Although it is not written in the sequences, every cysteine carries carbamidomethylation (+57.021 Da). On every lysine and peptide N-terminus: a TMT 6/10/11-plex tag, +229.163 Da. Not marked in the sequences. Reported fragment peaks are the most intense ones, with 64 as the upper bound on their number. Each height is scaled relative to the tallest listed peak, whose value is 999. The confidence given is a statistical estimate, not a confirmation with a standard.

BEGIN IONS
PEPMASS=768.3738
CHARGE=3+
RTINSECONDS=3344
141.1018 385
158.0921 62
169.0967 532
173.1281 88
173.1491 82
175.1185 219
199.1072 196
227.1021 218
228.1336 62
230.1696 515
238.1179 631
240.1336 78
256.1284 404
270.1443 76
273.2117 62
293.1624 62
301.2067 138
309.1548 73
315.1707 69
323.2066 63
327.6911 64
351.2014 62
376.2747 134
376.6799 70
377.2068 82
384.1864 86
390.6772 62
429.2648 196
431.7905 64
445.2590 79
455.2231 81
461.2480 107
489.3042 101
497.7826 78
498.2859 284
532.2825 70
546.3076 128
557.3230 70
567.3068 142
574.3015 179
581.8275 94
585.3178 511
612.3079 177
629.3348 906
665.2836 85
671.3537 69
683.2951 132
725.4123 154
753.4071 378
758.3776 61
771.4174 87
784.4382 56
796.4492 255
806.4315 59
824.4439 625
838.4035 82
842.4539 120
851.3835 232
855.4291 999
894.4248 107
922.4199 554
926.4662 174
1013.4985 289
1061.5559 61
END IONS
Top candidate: AQS[Phospho]SPAAPASLSAPEPASQAR
Est. probability: 65%
Next best: AQSS[Phospho]PAAPASLSAPEPASQAR (25%)
Source protein: Histone deacetylase 7 (HDAC7, Q8WUI4) | Species: Homo sapiens
What each peak is (best match): y8 855.4291 | y6 629.3348 | int(SPA-18) 238.1179 | b7-98 824.4439 | b7 922.4199 | int(PA) 169.0967 | cleaved tag 230.1696 | b4-98 585.3178 | int(SPA) 256.1284 | int(PA-28) 141.1018 | b6-98 753.4071 | y10 1013.4985 | b3-98 498.2859 | b6 851.3835 | y1 175.1185 | int(PE) 227.1021 | b2 429.2648 | int(PE-28) 199.1072 | y6-17 612.3079 | y9 926.4662 | b1 301.2067 | b4 683.2951 | a7 894.4248 | y4 461.2480 | int(PASQ) 384.1864 | b4-18 665.2836 | y8-17 838.4035 | y9-17^2 455.2231 | int(PAA) 240.1336 | y5 532.2825 | y6^2 315.1707 | y1-17 158.0921 | a1 273.2117 | y7 758.3776

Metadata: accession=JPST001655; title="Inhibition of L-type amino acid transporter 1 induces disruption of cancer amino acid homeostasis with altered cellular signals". Source species: Homo sapiens. Sample conditions: material: biliary tract cancer cells; strain: KKU-100; time: 15 min; extract: Fe(III)-IMAC phosphopeptide enrichment. The protease used was trypsin. Source instrument: Q Exactive.